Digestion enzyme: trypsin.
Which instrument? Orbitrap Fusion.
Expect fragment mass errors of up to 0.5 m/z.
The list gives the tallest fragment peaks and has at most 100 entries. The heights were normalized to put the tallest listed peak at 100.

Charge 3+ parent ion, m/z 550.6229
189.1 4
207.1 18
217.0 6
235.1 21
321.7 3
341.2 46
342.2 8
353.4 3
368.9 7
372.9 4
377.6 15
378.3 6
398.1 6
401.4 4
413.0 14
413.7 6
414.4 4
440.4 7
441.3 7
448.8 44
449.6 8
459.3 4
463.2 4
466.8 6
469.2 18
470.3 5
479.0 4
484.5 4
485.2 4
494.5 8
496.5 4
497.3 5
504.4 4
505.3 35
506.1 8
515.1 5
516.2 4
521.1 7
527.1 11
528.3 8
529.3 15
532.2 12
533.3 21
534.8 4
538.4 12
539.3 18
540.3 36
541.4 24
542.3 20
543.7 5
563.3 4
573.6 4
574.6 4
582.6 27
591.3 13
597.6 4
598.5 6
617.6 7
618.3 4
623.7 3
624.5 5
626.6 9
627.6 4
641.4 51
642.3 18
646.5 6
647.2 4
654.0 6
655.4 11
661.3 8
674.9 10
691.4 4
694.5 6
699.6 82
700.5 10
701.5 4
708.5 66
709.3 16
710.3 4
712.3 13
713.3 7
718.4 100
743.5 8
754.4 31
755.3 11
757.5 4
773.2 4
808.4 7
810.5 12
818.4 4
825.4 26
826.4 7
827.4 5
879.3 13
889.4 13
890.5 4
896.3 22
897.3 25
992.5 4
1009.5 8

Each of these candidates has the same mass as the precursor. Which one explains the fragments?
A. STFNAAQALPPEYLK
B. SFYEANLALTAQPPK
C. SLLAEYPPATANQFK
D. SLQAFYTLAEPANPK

Choice B (SFYEANLALTAQPPK). b and y ions matched in the spectrum: 3 for A, 17 for B, 1 for C and 4 for D.

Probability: 99%
Peak annotations: a2 at 207.1, b2-H2O at 217.0, b2 at 235.1, y3 at 341.2, y7++ at 377.6, b3 at 398.1, b8++ at 448.8, y4 at 469.2, y4 isotope at 470.3, b9++ at 505.3, y10++ or b4 at 527.1, y5 at 540.3, b11++ at 591.3, y6 at 641.4, y6 isotope at 642.3, b12++ at 655.4, y13-H2O++ at 699.6, y13++ at 708.5, b6 at 712.3, b6 isotope at 713.3, b14-H2O++ at 743.5, y7 at 754.4, y7 isotope at 755.3, b7 or y8 at 825.4, b8-NH3 at 879.3, b8 at 896.3, b9 at 1009.5